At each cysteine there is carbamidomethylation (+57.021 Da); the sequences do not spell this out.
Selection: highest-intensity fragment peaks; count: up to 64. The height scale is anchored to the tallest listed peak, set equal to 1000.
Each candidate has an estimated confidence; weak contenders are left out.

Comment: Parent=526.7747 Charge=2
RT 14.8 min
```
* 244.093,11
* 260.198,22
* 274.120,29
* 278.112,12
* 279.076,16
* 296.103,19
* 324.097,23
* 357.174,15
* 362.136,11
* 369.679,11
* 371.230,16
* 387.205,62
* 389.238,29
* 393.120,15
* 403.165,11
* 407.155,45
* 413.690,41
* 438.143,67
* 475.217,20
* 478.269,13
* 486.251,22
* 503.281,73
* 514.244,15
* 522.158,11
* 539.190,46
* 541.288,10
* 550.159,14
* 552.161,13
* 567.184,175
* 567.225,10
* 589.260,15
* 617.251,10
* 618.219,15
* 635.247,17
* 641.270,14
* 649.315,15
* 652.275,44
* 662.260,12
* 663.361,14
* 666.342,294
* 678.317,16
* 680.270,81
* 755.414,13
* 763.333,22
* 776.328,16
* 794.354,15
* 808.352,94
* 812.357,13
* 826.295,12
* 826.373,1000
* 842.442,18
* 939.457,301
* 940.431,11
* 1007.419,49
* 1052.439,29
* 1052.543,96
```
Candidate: LLCYNELK
Confidence: almost certain, 99%
Next best: none close
Modifications: only the fixed ones
Theoretical neutral mass: 1051.5372 Da
Error: -2.2 ppm
Share of listed intensity explained: 77%
Backbone bonds with an ion: 6 of 7
From protein: Tetratricopeptide TPR_2 repeat protein (Amuc_1240, B2URI0)
Protein positions: 344-351
Precursor neutral mass: 1051.535 Da
Order not shown by the fragments: L7-K8
Fragment matches: y2 (260.198) | y3 (389.238) | y4 (503.281) | y5 (666.342) | y6 (826.373) | y6^2 (413.690) | y7 (939.457) | b3 (387.205) | y3-18 (371.230) | y4-17 (486.251) | y5-17 (649.315) | b6-17 (776.328) | prec (1052.543) | int(NE) (244.093) | int(LC) (274.120) | int(YN) (278.112) | int(CY-28) (296.103) | int(CY) (324.097) | int(NEL) (357.174) | int(YNE) (407.155) | int(CYN) (438.143) | int(CYNE) (567.184)

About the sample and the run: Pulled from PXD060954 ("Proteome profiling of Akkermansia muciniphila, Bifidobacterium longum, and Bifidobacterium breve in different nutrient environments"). Derived from Akkermansia muciniphila ATCC BAA-835. Conditions of this sample: strain: ATCC BAA-835; treatment: monoculture; medium: BHI base medium; material: cell pellet; time: 24 h. Protein digestion was performed with trypsin. Which instrument? timsTOF Pro.